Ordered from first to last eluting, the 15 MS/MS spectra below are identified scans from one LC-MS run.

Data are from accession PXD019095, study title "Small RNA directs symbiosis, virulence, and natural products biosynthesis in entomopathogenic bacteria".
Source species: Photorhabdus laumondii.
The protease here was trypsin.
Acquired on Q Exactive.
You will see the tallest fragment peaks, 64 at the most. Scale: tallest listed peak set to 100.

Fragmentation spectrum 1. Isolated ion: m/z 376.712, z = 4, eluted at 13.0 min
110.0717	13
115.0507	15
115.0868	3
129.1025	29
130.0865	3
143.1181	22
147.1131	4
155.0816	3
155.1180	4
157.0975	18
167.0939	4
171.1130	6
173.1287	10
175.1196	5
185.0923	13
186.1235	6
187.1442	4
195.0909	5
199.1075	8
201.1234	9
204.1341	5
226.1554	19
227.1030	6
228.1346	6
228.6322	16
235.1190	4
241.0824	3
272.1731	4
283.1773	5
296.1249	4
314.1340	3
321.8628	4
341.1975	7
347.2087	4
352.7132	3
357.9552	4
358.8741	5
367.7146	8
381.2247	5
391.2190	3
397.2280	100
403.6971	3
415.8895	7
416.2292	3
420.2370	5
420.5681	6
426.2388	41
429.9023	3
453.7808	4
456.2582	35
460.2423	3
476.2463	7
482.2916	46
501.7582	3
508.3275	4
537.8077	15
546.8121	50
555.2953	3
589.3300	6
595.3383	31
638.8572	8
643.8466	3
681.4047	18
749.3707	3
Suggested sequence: GGLSPEGPKPKPSPR
Match probability: 99%
Fragment assignments:
ion	m/z
b2	115.0507
int(GL-CO)	143.1181
int(GP)	155.0816
int(SP-CO)	157.0975
int(GL)	171.1130
int(LS-CO)	173.1287
y1	175.1196
int(SP)	185.0923
int(PE-CO)	199.1075
int(LS)	201.1234
int(PK)	226.1554
int(PE)	227.1030
b3	228.1346
y4^2+	228.6322
y2	272.1731
int(GPK)	283.1773
int(SPE-H2O)	296.1249
int(SPE)	314.1340
y9^3+	321.8628
y3-H2O	341.1975
y11^3+	397.2280
y12^3+	426.2388
y8^2+	453.7808
y4	456.2582
y9^2+	482.2916
y10-H2O^2+	537.8077
y10^2+	546.8121
y11^2+	595.3383
y12^2+	638.8572
y6	681.4047

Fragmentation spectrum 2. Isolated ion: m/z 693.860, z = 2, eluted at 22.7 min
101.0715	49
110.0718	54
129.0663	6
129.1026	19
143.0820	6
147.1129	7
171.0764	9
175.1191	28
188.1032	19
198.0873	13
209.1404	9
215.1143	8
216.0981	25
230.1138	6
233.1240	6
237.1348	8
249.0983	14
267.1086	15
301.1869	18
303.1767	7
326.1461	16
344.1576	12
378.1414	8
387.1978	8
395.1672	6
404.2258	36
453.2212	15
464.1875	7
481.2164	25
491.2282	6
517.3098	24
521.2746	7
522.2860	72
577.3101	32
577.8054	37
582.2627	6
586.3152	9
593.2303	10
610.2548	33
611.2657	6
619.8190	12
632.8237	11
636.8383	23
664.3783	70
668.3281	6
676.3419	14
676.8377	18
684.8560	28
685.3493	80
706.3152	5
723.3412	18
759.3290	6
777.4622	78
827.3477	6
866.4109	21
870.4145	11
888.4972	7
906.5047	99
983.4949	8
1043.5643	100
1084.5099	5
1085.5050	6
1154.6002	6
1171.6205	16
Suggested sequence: NTQHEIFITQR
Match probability: 99%
Fragment assignments:
ion	m/z
immonium Q	101.0715
immonium H	110.0718
y1	175.1191
a2	188.1032
b2-H2O	198.0873
b2	216.0981
int(TQ)	230.1138
int(HE-H2O)	249.0983
int(HE)	267.1086
y2	303.1767
b3-H2O	326.1461
b3	344.1576
y3-NH3	387.1978
int(QHE)	395.1672
y3	404.2258
a4	453.2212
b4-NH3	464.1875
b4	481.2164
y4	517.3098
y8^2+	522.2860
y9-H2O^2+	577.3101
y9-NH3^2+	577.8054
a5	582.2627
y9^2+	586.3152
b5-NH3	593.2303
b5	610.2548
b5 isotope	611.2657
y10^2+	636.8383
y5	664.3783
precursor-H2O^2+	684.8560
precursor-NH3^2+	685.3493
b6-NH3	706.3152
b6	723.3412
y6	777.4622
b7	870.4145
y7-H2O	888.4972
y7	906.5047
b8	983.4949
y8	1043.5643
y9-NH3	1154.6002
y9	1171.6205

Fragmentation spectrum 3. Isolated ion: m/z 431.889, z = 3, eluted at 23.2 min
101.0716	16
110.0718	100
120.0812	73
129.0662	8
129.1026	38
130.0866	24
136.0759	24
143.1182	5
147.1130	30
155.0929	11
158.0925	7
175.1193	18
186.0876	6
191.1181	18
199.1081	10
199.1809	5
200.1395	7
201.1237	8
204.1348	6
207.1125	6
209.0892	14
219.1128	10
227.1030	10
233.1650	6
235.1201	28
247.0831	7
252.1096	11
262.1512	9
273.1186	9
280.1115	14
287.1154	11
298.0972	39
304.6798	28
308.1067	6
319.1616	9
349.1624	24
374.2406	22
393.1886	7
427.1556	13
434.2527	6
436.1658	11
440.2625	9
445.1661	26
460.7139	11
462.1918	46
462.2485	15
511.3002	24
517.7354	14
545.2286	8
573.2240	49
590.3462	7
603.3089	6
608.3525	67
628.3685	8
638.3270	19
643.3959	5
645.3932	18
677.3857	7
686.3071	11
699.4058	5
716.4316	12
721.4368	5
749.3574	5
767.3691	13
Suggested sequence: HC[Carbamidomethyl]FQLPHNIK
Match probability: 99%
Fragment assignments:
ion	m/z
immonium Q	101.0716
immonium H	110.0718
immonium F	120.0812
y1-H2O	129.1026
y1-NH3	130.0866
y1	147.1130
int(PH)	235.1201
int(HN)	252.1096
int(C[Carbamidomethyl]F-CO)	280.1115
b4^2+	287.1154
b2	298.0972
y5^2+	304.6798
int(C[Carbamidomethyl]F)	308.1067
int(PHN)	349.1624
y3	374.2406
b3-H2O	427.1556
int(C[Carbamidomethyl]FQ)	436.1658
b3	445.1661
b7^2+	460.7139
int(LPHN)	462.2485
y4	511.3002
b8^2+	517.7354
a4	545.2286
b4	573.2240
y5	608.3525
b5	686.3071
y6	721.4368

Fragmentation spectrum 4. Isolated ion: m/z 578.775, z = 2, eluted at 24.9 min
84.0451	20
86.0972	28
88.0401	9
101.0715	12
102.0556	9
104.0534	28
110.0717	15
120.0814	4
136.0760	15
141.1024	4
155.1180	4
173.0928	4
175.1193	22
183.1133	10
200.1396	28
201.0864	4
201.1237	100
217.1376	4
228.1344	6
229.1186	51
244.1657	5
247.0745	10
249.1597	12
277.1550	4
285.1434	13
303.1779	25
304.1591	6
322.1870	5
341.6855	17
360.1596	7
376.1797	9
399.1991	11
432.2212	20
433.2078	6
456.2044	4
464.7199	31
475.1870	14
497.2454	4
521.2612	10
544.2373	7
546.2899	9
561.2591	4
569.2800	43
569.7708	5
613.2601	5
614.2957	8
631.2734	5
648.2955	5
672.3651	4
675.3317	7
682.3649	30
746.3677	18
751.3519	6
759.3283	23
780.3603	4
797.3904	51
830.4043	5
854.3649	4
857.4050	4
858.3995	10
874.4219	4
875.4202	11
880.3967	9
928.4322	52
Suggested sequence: DLMDLHEQR
Match probability: 99%
Fragment assignments:
ion	m/z
immonium E-H2O	84.0451
immonium L/I	86.0972
a1	88.0401
immonium Q	101.0715
immonium E	102.0556
immonium M	104.0534
immonium H	110.0717
y1	175.1193
a2	201.1237
b2	229.1186
int(MD)	247.0745
y4^2+	285.1434
y2	303.1779
y5^2+	341.6855
b3	360.1596
y6^2+	399.1991
y3	432.2212
y7-NH3^2+	456.2044
y7^2+	464.7199
b4	475.1870
y8^2+	521.2612
y4	569.2800
precursor-H2O^2+	569.7708
y5	682.3649
y6-NH3	780.3603
y6	797.3904
b7	854.3649
y7	928.4322
Apparently also in the isolation window: REEESQVQAELEER [z=3] - y2 304.1591, y3 433.2078, b4 544.2373, y4 546.2899, b5 631.2734, y5 675.3317, y6 746.3677, b6 759.3283, b7 858.3995, y7 874.4219

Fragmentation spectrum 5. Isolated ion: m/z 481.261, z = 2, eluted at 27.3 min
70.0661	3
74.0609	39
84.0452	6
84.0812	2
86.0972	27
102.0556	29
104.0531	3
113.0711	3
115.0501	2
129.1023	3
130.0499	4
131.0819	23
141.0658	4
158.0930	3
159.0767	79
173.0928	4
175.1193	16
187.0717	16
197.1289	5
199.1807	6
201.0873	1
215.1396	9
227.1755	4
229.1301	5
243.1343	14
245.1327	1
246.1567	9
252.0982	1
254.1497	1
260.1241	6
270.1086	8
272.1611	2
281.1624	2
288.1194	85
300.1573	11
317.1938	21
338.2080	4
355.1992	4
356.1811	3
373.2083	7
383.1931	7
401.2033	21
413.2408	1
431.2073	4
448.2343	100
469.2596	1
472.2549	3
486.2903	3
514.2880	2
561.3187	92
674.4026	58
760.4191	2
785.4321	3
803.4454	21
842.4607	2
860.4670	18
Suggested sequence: TGELIMAAR
Match probability: 99%
Fragment assignments:
ion	m/z
a1	74.0609
immonium E-H2O	84.0452
immonium L/I	86.0972
immonium E	102.0556
immonium M	104.0531
a2	131.0819
b2-H2O	141.0658
y1-NH3	158.0930
b2	159.0767
y1	175.1193
int(GE)	187.0717
int(LI-CO)	199.1807
int(EL-CO)	215.1396
int(LI)	227.1755
y2-NH3	229.1301
int(EL)	243.1343
int(IM)	245.1327
y2	246.1567
a3	260.1241
b3-H2O	270.1086
y5^2+	281.1624
b3	288.1194
int(GEL)	300.1573
y3	317.1938
a4	373.2083
b4-H2O	383.1931
b4	401.2033
int(GELI)	413.2408
y4-NH3	431.2073
y4	448.2343
precursor-H2O^2+	472.2549
a5	486.2903
b5	514.2880
y5	561.3187
y6	674.4026
y7-H2O	785.4321
y7	803.4454
y8-H2O	842.4607
y8	860.4670

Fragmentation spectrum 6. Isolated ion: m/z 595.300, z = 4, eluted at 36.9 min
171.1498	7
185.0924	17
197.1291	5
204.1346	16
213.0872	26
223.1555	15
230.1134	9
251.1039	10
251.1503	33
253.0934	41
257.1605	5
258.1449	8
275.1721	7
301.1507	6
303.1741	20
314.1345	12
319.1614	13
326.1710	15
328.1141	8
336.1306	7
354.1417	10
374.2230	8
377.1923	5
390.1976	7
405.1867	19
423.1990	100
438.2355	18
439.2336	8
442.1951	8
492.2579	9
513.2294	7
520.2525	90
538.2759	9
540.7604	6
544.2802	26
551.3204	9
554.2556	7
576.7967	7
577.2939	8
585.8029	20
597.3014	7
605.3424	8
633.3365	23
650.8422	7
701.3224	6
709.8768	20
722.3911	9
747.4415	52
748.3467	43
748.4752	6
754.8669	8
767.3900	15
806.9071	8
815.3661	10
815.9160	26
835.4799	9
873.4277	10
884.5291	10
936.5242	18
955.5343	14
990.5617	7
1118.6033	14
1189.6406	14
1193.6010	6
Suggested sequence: HLGDPIDPDTQAYAHPVIYQK
Match probability: 99%
Fragment assignments:
ion	m/z
int(DP-CO)	185.0924
int(PV)	197.1291
int(DP)	213.0872
a2	223.1555
int(TQ)	230.1134
b2	251.1503
y2-H2O	257.1605
y2-NH3	258.1449
y2	275.1721
int(TQA)	301.1507
int(PDT)	314.1345
int(DPI)	326.1710
int(DPD)	328.1141
y6^2+	374.2230
b4-H2O	405.1867
b4	423.1990
y3	438.2355
y3 isotope	439.2336
int(PDTQ)	442.1951
a5	492.2579
int(PDTQA)	513.2294
b5	520.2525
y14^3+	544.2802
y4	551.3204
a6	605.3424
b6	633.3365
y11-NH3^2+	650.8422
y12^2+	709.8768
y6	747.4415
y13^2+	767.3900
y14-H2O^2+	806.9071
y14^2+	815.9160
y15^2+	873.4277
y8	955.5343
y9	1118.6033
y10	1189.6406

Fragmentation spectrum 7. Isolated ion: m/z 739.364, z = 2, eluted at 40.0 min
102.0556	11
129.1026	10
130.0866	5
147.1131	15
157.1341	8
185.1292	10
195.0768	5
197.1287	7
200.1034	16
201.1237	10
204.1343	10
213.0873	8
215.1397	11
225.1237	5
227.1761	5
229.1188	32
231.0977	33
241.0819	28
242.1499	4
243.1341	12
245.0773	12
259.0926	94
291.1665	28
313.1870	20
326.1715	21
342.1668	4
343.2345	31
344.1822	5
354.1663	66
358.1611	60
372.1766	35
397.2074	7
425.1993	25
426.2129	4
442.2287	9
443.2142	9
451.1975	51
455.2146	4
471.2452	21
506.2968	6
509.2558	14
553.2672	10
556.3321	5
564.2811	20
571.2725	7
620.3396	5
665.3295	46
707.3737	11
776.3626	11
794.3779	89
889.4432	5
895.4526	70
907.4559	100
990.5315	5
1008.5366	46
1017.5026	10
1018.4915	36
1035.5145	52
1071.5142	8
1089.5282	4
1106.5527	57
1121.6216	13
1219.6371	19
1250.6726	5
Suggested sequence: EELAQLETLC[Carbamidomethyl]SGK
Match probability: 99%
Fragment assignments:
ion	m/z
a1	102.0556
y1-H2O	129.1026
y1-NH3	130.0866
y1	147.1131
int(LA-CO)	157.1341
int(LA)	185.1292
int(TL-H2O)	197.1287
int(AQ)	200.1034
y2	204.1343
int(TL)	215.1397
int(EL-H2O)	225.1237
a2	231.0977
b2-H2O	241.0819
int(QL)	242.1499
int(EL)	243.1341
b2	259.0926
y3	291.1665
int(LAQ)	313.1870
a3	344.1822
b3-H2O	354.1663
b3	372.1766
b4-H2O	425.1993
int(ELAQ)	442.2287
b4	443.2142
y4	451.1975
y9-H2O^2+	509.2558
b5-H2O	553.2672
y5	564.2811
b5	571.2725
y6	665.3295
y7-H2O	776.3626
y7	794.3779
y8-H2O	889.4432
y8	907.4559
y9-H2O	1017.5026
y9-NH3	1018.4915
y9	1035.5145
y10-NH3	1089.5282
y10	1106.5527
y11	1219.6371
Apparently also in the isolation window: LDELLTSSNYPVK [z=2] - b2 229.1188, y3 343.2345, b3 358.1611, b4 471.2452, y4 506.2968, y5 620.3396, y6 707.3737, y8 895.4526, y9 1008.5366, y10 1121.6216, y11 1250.6726

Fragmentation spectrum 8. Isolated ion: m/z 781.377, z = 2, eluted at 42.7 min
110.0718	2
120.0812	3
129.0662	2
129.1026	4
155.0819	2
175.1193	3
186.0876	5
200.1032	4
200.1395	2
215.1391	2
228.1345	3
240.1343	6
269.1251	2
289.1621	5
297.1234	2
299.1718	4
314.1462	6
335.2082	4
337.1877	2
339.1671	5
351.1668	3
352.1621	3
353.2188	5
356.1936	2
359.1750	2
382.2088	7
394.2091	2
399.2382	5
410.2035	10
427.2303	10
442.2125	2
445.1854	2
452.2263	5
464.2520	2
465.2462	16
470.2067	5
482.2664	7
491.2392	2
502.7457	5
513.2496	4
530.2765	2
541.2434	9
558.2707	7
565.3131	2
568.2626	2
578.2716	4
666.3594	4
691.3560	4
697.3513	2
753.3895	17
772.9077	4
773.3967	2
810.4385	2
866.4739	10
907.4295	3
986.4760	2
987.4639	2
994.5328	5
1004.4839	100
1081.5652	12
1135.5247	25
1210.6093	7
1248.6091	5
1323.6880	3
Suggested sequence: GAANLMPSELSGGMAR
Match probability: 99%
Fragment assignments:
ion	m/z
b2	129.0662
y1	175.1193
int(AN)	186.0876
b3	200.1032
int(NL-CO)	200.1395
int(NL)	228.1345
b4-NH3	297.1234
int(ANL)	299.1718
b4	314.1462
int(NLM)	359.1750
a5	399.2382
b5-NH3	410.2035
b5	427.2303
y5	491.2392
y10^2+	502.7457
a6	530.2765
b6-NH3	541.2434
b6	558.2707
y11^2+	568.2626
y6	578.2716
y7	691.3560
y9	907.4295
y10-H2O	986.4760
y10-NH3	987.4639
y10	1004.4839
y11	1135.5247
y12	1248.6091

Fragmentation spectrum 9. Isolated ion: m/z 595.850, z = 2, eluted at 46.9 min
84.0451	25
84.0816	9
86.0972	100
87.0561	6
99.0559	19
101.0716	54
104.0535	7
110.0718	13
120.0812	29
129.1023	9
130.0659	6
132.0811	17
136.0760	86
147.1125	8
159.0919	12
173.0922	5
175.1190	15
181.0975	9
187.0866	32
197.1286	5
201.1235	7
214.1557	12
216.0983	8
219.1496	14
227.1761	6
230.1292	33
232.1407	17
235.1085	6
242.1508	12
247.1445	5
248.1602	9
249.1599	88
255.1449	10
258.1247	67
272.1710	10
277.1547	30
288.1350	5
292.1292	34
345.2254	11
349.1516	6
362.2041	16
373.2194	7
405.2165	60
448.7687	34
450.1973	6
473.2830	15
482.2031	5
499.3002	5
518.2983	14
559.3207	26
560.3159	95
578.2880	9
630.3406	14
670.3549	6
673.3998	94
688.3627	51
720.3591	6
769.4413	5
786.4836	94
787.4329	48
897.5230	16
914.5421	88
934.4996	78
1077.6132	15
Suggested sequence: IYQLISQLGR
Match probability: 99%
Fragment assignments:
ion	m/z
immonium Q-NH3	84.0451
immonium L/I	86.0972
immonium Q	101.0716
immonium Y	136.0760
y1	175.1190
int(IS)	201.1235
int(QL-CO)	214.1557
int(SQ)	216.0983
int(LI)	227.1761
y2	232.1407
int(QL)	242.1508
a2	249.1599
b2	277.1547
int(YQ)	292.1292
y3	345.2254
b3	405.2165
y8-H2O^2+	448.7687
y4	473.2830
b4	518.2983
y5	560.3159
y6	673.3998
y7	786.4836
y8-NH3	897.5230
y8	914.5421
y9	1077.6132
Apparently also in the isolation window: AWFVESVTPR [z=2] - b2 258.1247, y2 272.1710, y3 373.2194, y5 559.3207, y6 688.3627, y7 787.4329, y8 934.4996

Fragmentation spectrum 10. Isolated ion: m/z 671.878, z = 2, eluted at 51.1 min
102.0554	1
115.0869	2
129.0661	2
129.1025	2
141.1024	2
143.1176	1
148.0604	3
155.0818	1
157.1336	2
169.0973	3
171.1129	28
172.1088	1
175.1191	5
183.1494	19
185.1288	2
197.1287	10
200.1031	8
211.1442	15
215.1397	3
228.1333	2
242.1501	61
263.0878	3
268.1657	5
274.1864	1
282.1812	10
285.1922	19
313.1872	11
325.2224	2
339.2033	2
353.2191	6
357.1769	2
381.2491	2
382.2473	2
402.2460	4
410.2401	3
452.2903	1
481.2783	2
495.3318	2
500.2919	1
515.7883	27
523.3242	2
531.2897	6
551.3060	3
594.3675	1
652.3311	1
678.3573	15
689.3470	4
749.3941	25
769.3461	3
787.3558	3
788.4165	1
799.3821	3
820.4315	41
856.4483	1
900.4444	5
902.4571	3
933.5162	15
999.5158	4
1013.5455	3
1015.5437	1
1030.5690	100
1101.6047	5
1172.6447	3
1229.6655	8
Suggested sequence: IGAAPLAAFEQVR
Match probability: 99%
Fragment assignments:
ion	m/z
immonium E	102.0554
int(GA)	129.0661
int(AP-CO)	141.1024
a2	143.1176
int(LA-CO)	157.1336
int(AP)	169.0973
b2	171.1129
y1	175.1191
int(PL-CO)	183.1494
int(LA)	185.1288
int(GAA)	200.1031
int(PL)	211.1442
int(QV)	228.1333
b3	242.1501
y2	274.1864
int(APL)	282.1812
a4	285.1922
b4	313.1872
int(AAPL)	353.2191
int(EQV)	357.1769
a5	382.2473
y3	402.2460
b5	410.2401
a6	495.3318
int(PLAAF)	500.2919
y9^2+	515.7883
b6	523.3242
y4	531.2897
y10^2+	551.3060
b7	594.3675
y5	678.3573
y6	749.3941
y7	820.4315
y8	933.5162
y9-NH3	1013.5455
y9	1030.5690
y10	1101.6047
y11	1172.6447
y12	1229.6655

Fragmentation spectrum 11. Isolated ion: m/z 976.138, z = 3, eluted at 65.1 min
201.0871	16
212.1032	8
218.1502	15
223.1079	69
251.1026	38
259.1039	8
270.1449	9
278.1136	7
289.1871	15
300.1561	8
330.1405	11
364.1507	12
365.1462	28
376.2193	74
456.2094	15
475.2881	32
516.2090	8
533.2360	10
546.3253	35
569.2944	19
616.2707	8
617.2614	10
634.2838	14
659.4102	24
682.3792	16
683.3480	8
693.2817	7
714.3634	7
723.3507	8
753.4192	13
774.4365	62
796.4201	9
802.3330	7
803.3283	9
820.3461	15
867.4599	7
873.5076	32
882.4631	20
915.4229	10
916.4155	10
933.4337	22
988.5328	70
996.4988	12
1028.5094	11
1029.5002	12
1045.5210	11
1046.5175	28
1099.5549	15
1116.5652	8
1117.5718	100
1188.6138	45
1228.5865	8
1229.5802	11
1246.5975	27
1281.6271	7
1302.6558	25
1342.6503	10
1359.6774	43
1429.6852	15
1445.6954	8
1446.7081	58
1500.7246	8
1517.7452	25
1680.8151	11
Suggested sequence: SYNPATGELLAEYASGNAEDVDLAVSAAK
Match probability: 99%
Fragment assignments:
ion	m/z
int(AE)	201.0871
int(NP)	212.1032
y2	218.1502
a2	223.1079
b2	251.1026
int(SGN)	259.1039
int(PAT)	270.1449
int(YN)	278.1136
y3	289.1871
int(GEL)	300.1561
int(ASGN)	330.1405
int(AEY)	364.1507
b3	365.1462
y4	376.2193
int(PATGE)	456.2094
y5	475.2881
b5-NH3	516.2090
b5	533.2360
y6	546.3253
int(PATGEL)	569.2944
b6-H2O	616.2707
b6-NH3	617.2614
b6	634.2838
y7	659.4102
y8	774.4365
b8-H2O	802.3330
b8-NH3	803.3283
b8	820.3461
y9	873.5076
b9-H2O	915.4229
b9-H2O isotope	916.4155
b9	933.4337
y10	988.5328
b10-H2O	1028.5094
b10-H2O isotope	1029.5002
y21-NH3^2+	1045.5210
b10	1046.5175
y12	1188.6138
b12-H2O	1228.5865
b12-NH3	1229.5802
b12	1246.5975
y26^2+	1281.6271
y13	1302.6558
y14-NH3	1342.6503
y14	1359.6774
y15-NH3	1429.6852
y15	1446.7081
y16-NH3	1500.7246
y16	1517.7452
y17	1680.8151

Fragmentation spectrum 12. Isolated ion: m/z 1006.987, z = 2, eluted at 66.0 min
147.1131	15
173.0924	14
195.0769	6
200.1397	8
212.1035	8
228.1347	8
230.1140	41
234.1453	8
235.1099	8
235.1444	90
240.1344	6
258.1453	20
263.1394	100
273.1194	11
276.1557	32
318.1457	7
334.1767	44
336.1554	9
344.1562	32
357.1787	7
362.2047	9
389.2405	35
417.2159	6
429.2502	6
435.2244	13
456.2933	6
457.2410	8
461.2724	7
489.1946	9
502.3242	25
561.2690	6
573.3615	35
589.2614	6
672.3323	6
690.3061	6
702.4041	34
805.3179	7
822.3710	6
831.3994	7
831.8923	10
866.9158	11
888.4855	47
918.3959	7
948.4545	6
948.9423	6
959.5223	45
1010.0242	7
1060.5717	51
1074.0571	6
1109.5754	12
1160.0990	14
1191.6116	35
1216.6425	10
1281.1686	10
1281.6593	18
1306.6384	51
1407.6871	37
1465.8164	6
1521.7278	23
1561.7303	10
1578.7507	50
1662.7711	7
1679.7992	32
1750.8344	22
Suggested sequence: VYATGNTDMTAWEALIEK
Match probability: 99%
Fragment assignments:
ion	m/z
y1	147.1131
int(AT)	173.0924
int(YA)	235.1099
a2	235.1444
y2-H2O	258.1453
b2	263.1394
int(TGN)	273.1194
y2	276.1557
int(YAT-H2O)	318.1457
b3	334.1767
int(YAT)	336.1554
y3	389.2405
b4-H2O	417.2159
b4	435.2244
y4	502.3242
y5	573.3615
b6-NH3	589.2614
b7-NH3	690.3061
y6	702.4041
b8	822.3710
y15-H2O^2+	831.3994
y15-NH3^2+	831.8923
y16-H2O^2+	866.9158
y7	888.4855
y17-H2O^2+	948.4545
y17-NH3^2+	948.9423
y8	959.5223
y9	1060.5717
y10	1191.6116
y11	1306.6384
y12	1407.6871
y13	1521.7278
y14-NH3	1561.7303
y14	1578.7507
y15-NH3	1662.7711
y15	1679.7992
y16	1750.8344
Apparently also in the isolation window: TQNIELTAQYQFDFGLRPSLAYVQSK [z=3] - b2 230.1140, y2 234.1453, b3 344.1562, y3 362.2047, b4 457.2410, y4 461.2724, y13 1465.8164

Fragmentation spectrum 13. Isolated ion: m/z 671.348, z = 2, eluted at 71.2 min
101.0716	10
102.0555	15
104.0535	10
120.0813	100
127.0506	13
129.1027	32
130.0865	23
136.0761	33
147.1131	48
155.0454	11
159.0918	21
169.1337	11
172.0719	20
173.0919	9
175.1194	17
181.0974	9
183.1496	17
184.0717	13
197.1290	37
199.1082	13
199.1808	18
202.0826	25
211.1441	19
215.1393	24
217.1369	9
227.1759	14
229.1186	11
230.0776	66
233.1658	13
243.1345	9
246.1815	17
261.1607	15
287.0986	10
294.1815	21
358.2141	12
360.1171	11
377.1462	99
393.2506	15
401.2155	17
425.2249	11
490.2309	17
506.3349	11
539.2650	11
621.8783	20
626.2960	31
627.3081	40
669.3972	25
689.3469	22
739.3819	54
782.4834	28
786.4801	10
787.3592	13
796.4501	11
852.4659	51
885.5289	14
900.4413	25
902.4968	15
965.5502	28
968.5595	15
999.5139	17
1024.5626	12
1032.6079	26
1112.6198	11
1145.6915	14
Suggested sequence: NDFLIISNMFK
Match probability: 99%
Fragment assignments:
ion	m/z
immonium M	104.0535
immonium F	120.0813
y1-H2O	129.1027
y1-NH3	130.0865
y1	147.1131
int(LI-CO)	199.1808
a2	202.0826
int(LI)	227.1759
b2	230.0776
int(FL-CO)	233.1658
int(FL)	261.1607
y2	294.1815
b3-NH3	360.1171
b3	377.1462
y3	425.2249
b4	490.2309
y4	539.2650
y5	626.2960
y6	739.3819
y7	852.4659
b8-NH3	900.4413
y8	965.5502
y9	1112.6198

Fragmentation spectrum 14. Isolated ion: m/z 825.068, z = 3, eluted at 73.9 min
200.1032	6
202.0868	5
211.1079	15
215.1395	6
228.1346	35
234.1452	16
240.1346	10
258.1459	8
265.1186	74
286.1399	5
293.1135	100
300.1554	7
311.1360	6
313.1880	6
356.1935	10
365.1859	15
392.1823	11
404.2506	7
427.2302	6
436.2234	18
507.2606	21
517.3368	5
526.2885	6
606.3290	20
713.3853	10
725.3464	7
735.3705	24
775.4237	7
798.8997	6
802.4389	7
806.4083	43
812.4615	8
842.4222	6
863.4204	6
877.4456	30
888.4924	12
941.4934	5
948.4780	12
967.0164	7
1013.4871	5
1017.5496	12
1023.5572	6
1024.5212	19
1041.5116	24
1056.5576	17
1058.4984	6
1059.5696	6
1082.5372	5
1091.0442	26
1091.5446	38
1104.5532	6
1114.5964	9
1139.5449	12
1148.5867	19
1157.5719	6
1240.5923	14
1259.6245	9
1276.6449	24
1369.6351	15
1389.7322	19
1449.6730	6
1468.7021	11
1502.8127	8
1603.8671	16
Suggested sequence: YEVGEGIEKVETDFAAEVAAMSK
Match probability: 99%
Fragment assignments:
ion	m/z
y2	234.1452
int(EK-H2O)	240.1346
int(EK)	258.1459
a2	265.1186
int(EVG)	286.1399
b2	293.1135
int(EGI)	300.1554
y3	365.1859
b3	392.1823
y4	436.2234
y5	507.2606
y6	606.3290
b13^2+	725.3464
y7	735.3705
y8	806.4083
y16^2+	863.4204
y9	877.4456
y18^2+	948.4780
y10	1024.5212
y20^2+	1041.5116
y21-NH3^2+	1082.5372
y21^2+	1091.0442
y21^2+ isotope	1091.5446
b10	1104.5532
y11	1139.5449
y12	1240.5923
y13	1369.6351
b13	1449.6730
y14	1468.7021
Apparently also in the isolation window: VQQAIDTITLLQMEIEELKEK [z=3] - b2 228.1346, b3 356.1935, y3 404.2506, b4 427.2302, y4 517.3368, y6 775.4237, y8 1017.5496, y9 1148.5867, y10 1276.6449, y11 1389.7322, y12 1502.8127, y13 1603.8671

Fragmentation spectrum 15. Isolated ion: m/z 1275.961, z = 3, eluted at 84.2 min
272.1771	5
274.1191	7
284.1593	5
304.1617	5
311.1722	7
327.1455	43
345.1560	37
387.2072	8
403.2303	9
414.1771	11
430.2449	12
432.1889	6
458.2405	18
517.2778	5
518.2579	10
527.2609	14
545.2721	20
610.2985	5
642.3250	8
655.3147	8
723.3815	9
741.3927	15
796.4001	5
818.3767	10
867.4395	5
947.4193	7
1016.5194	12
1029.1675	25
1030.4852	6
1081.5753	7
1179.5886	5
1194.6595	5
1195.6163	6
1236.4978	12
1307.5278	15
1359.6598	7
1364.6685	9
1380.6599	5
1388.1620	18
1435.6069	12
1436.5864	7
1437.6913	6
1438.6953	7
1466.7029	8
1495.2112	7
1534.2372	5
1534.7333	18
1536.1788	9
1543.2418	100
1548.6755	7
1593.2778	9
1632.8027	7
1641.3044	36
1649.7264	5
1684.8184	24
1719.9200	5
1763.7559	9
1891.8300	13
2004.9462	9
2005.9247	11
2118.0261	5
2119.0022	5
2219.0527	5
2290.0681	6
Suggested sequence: ASWISPVPGGVGPMTVATLIQNTLQAC[Carbamidomethyl]EEYHDVER
Match probability: 99%
Fragment assignments:
ion	m/z
int(SW)	274.1191
int(SPV)	284.1593
y2	304.1617
int(VPGG)	311.1722
b3-H2O	327.1455
b3	345.1560
int(SWI)	387.2072
y3	403.2303
a4	430.2449
b4	458.2405
a5	517.2778
y4	518.2579
b5-H2O	527.2609
b5	545.2721
b6	642.3250
y5	655.3147
b7-H2O	723.3815
b7	741.3927
y6	818.3767
y7	947.4193
y9	1236.4978
y10	1307.5278
y23^2+	1359.6598
y24^2+	1388.1620
y11	1435.6069
y11 isotope	1436.5864
y28-H2O^2+	1534.2372
y28-NH3^2+	1534.7333
y28^2+	1543.2418
y12	1548.6755
y30-NH3^2+	1632.8027
y30^2+	1641.3044
y13	1649.7264
y31^2+	1684.8184
y14	1763.7559
y15	1891.8300
y18	2219.0527
y19	2290.0681